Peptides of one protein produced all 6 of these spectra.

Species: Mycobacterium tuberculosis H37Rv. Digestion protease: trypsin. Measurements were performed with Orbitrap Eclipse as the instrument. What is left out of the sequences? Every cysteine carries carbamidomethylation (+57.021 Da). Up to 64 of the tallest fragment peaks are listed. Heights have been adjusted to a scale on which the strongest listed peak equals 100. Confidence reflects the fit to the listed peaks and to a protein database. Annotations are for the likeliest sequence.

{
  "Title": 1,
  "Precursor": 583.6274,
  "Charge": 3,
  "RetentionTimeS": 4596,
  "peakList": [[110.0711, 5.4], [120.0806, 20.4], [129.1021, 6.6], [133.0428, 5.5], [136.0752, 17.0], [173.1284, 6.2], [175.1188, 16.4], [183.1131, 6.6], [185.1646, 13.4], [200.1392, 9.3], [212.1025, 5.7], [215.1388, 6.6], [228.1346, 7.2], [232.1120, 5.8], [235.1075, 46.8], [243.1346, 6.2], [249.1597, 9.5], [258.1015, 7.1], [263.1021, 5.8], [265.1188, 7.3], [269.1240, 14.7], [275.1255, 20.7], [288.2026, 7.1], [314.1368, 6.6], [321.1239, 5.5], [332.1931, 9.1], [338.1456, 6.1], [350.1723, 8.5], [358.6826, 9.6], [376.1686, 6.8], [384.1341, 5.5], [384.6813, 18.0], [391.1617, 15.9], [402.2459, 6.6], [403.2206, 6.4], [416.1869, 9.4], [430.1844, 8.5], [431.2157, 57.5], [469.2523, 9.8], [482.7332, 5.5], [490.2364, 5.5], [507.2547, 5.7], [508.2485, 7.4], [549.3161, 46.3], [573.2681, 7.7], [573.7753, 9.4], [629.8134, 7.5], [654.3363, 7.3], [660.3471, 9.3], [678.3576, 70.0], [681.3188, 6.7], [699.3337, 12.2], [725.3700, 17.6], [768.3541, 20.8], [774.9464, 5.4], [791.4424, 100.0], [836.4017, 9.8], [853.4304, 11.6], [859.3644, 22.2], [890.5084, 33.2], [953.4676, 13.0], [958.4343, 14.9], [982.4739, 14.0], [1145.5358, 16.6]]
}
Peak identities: 791.4424 is y(6); 678.3576 is y(5); 431.2157 is b(4); 549.3161 is y(4); 890.5084 is y(7); 859.3644 is b(8); 275.1255 is b(2); 120.0806 is imm(F); 175.1188 is y(1); 391.1617 is internal EFN; 958.4343 is b(9); 269.1240 is internal PNG; 699.3337 is b(7); 200.1392 is internal NL-CO; 660.3471 is y(5)-H2O; 350.1723 is b(7)²⁺; 430.1844 is b(8)²⁺; 228.1346 is internal NL; 288.2026 is y(2); 681.3188 is b(7)-H2O; 314.1368 is b(3)-H2O; 402.2459 is y(3); 215.1388 is internal LE-CO; 403.2206 is a(4); 243.1346 is internal LE; 212.1025 is internal PN; 133.0428 is imm(C(cam)); 110.0711 is imm(H)
First choice: HHGVPNGCVLEFNLR [very strong]

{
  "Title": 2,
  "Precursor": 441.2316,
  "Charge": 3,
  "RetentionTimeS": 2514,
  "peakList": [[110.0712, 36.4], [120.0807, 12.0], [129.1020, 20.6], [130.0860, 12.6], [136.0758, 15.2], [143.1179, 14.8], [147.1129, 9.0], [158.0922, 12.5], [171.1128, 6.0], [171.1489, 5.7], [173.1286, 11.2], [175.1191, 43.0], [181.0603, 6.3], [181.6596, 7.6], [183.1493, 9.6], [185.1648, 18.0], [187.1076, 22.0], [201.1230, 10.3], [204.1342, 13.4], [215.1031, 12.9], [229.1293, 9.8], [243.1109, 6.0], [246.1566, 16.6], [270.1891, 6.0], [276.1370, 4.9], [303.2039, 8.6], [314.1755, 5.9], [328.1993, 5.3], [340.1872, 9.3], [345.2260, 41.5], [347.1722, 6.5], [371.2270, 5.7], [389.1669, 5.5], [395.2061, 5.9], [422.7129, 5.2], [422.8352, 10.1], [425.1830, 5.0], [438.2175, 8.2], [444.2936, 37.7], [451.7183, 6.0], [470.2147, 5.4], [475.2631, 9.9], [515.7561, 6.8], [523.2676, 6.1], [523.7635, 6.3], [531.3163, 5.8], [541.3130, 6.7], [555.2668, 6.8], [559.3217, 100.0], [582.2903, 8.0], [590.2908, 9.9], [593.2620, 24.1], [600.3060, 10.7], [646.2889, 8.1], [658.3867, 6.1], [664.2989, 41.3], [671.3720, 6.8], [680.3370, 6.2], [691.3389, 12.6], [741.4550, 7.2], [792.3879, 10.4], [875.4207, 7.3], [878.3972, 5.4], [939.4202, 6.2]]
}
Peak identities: 559.3217 is y(5); 175.1191 is y(1); 345.2260 is y(3); 664.2989 is b(6); 444.2936 is y(4); 593.2620 is b(5); 187.1076 is internal VD-CO; 246.1566 is y(2); 143.1179 is internal AV-CO; 215.1031 is internal VD; 158.0922 is y(1)-NH3; 229.1293 is y(2)-NH3; 646.2889 is b(6)-H2O; 541.3130 is y(5)-H2O; 658.3867 is y(6); 171.1128 is internal AV; 389.1669 is internal TTDA; 878.3972 is b(8); 328.1993 is y(3)-NH3; 276.1370 is b(2)
First choice: KM[Oxidation]TTDAVDVVAR [very strong]

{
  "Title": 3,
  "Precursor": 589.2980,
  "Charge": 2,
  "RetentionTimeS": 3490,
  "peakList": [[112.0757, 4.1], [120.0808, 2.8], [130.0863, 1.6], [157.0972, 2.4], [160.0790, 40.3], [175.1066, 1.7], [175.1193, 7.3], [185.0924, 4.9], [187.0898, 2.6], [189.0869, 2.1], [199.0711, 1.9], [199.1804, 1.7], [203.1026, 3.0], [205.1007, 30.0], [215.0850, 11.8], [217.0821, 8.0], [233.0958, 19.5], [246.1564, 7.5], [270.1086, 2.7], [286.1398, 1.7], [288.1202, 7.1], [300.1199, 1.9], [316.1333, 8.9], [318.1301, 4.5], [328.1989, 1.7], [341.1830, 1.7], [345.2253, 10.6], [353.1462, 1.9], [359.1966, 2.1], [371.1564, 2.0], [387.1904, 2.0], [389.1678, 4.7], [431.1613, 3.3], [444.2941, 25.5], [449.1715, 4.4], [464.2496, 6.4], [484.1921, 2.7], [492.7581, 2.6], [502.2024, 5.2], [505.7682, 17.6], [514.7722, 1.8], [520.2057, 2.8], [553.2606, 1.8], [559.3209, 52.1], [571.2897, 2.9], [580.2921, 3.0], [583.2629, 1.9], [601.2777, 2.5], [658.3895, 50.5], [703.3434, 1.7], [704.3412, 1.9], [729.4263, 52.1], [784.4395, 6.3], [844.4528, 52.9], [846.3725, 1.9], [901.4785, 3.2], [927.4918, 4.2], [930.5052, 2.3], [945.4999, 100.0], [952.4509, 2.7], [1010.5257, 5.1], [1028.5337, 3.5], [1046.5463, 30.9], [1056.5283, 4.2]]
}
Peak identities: 945.4999 is y(9); 844.4528 is y(8); 729.4263 is y(7); 559.3209 is y(5); 658.3895 is y(6); 1046.5463 is y(10); 205.1007 is a(2); 444.2941 is y(4); 233.0958 is b(2); 215.0850 is b(2)-H2O; 345.2253 is y(3); 316.1333 is b(3)-H2O; 217.0821 is internal TD; 246.1564 is y(2); 175.1193 is y(1); 288.1202 is internal TDA; 464.2496 is y(9)-H2O²⁺; 502.2024 is b(5)-H2O; 185.0924 is internal TT-H2O; 389.1678 is internal TTDA; 318.1301 is internal TTD; 449.1715 is b(4); 927.4918 is y(9)-H2O; 1028.5337 is y(10)-H2O; 431.1613 is b(4)-H2O; 203.1026 is internal TT; 580.2921 is precursor-H2O²⁺; 520.2057 is b(5); 270.1086 is internal TDA-H2O; 189.0869 is internal TD-CO; 387.1904 is internal TDAV; 199.0711 is internal TD-H2O; 300.1199 is internal TTD-H2O; 514.7722 is y(10)-H2O²⁺; 175.1066 is internal TT-CO; 286.1398 is internal DAV; 328.1989 is y(3)-NH3
First choice: MTTDAVDVVAR [very strong]

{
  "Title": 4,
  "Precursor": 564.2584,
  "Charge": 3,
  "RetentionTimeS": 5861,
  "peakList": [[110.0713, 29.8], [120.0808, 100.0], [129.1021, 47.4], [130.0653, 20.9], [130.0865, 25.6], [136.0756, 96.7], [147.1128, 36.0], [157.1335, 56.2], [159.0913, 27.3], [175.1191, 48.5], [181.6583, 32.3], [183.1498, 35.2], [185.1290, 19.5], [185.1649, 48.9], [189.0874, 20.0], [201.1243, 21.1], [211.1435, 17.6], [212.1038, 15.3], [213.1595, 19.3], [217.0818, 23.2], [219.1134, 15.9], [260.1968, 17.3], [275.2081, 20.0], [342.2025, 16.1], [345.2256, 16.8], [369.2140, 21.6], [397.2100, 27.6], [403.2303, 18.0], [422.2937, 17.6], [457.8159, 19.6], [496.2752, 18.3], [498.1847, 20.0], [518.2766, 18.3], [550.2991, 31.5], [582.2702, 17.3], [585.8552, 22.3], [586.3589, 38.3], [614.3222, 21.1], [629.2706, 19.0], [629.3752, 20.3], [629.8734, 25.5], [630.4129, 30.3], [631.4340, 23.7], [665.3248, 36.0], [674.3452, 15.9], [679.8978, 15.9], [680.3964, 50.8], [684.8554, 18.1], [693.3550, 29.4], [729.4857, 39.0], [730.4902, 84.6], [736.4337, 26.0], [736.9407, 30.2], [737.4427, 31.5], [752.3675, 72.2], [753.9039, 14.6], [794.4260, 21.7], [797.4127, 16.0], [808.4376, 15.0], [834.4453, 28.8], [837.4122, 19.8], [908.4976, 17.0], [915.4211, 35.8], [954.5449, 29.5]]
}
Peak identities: 120.0808 is imm(F); 136.0756 is imm(Y); 175.1191 is y(1); 665.3248 is y(5); 915.4211 is y(7); 550.2991 is y(4); 498.1847 is b(5)-H2O; 403.2303 is y(3)
First choice: EAEADLFYSDFVER [very strong]

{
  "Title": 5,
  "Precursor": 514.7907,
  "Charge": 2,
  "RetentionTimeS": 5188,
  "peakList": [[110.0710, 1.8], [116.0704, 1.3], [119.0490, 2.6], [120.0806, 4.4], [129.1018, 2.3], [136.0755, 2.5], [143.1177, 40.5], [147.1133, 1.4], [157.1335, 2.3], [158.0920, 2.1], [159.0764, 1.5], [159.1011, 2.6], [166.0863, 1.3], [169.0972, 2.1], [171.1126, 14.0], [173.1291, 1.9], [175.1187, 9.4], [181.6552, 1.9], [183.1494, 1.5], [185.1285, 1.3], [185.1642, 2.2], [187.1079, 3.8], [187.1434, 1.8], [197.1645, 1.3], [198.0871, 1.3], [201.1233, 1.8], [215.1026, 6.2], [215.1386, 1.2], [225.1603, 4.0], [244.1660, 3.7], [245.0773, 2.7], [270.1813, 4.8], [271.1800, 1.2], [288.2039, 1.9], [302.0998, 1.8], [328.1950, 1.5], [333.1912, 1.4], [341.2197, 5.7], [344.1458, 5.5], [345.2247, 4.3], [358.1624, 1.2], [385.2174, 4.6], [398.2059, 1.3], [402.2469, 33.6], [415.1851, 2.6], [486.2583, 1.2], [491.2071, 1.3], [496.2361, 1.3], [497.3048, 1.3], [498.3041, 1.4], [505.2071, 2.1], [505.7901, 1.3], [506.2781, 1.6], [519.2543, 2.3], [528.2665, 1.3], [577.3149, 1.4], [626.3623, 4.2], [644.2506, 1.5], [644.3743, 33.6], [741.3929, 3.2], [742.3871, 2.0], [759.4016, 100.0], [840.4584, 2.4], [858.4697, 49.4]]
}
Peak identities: 759.4016 is y(7); 858.4697 is y(8); 143.1177 is a(2); 644.3743 is y(6); 402.2469 is y(4); 171.1126 is b(2); 175.1187 is y(1); 215.1026 is internal VD; 341.2197 is internal LGGL; 344.1458 is internal VDE; 270.1813 is b(3); 385.2174 is y(4)-NH3; 345.2247 is y(3); 626.3623 is y(6)-H2O; 187.1079 is internal VD-CO; 741.3929 is y(7)-H2O; 245.0773 is internal DE; 415.1851 is internal DELG; 840.4584 is y(8)-H2O; 158.0920 is y(1)-NH3; 288.2039 is y(2); 506.2781 is precursor-NH3²⁺; 328.1950 is y(3)-NH3; 498.3041 is y(5)-NH3; 505.7901 is precursor-H2O²⁺; 496.2361 is b(5)-H2O; 358.1624 is internal DEL; 271.1800 is y(2)-NH3
First choice: GLVDELGGLR [very strong]

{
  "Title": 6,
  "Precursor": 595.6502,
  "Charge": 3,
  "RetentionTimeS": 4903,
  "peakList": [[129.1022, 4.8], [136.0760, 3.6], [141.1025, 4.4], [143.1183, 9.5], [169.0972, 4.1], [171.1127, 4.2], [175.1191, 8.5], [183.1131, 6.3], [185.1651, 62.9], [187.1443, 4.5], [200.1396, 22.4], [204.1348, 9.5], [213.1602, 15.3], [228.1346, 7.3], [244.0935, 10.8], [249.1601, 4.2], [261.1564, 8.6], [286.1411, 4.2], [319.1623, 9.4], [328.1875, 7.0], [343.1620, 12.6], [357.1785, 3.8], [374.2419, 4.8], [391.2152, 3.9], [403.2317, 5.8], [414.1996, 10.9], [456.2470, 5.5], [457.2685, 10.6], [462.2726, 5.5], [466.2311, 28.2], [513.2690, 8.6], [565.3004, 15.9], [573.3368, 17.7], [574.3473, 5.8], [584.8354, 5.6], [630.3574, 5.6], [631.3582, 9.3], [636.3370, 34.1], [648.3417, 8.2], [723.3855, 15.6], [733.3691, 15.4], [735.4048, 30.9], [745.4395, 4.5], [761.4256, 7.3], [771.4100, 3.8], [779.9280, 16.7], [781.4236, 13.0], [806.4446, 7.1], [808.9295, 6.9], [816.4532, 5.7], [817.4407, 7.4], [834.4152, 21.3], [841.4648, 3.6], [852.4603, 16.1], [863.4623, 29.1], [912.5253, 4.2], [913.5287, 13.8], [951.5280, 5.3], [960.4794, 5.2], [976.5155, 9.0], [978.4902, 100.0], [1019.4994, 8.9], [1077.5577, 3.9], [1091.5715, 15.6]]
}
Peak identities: 834.4152 is y(7); 573.3368 is y(5); 852.4603 is b(8); 733.3691 is y(6); 781.4236 is b(7); 175.1191 is y(1); 808.9295 is y(14)²⁺; 403.2317 is y(3); 951.5280 is b(9); 141.1025 is a(2); 169.0972 is b(2); 391.2152 is b(7)²⁺
First choice: APLLRDDAVTCGLIDR [very strong]
Likely co-fragmented peptide: VLDGAVAVFDGK (2+), giving 204.1348 is y(2); 213.1602 is b(2); 319.1623 is y(3); 328.1875 is b(3); 456.2470 is b(5); 466.2311 is y(4); 565.3004 is y(5); 636.3370 is y(6); 735.4048 is y(7); 806.4446 is y(8); 863.4623 is y(9); 978.4902 is y(10); 1091.5715 is y(11)

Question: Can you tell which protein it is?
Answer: Possible protease IV SppA (Endopeptidase IV) (Signal peptide peptidase) (sppA, P95072).

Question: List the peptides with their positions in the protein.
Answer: HHGVPNGCVLEFNLR (49-63), APLLRDDAVTCGLIDR (250-265), EAEADLFYSDFVER (490-503), KMTTDAVDVVAR (509-520), MTTDAVDVVAR (510-520), GLVDELGGLR (533-542).

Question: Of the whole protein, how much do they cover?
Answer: covered=67; length=623 residues; coverage=11%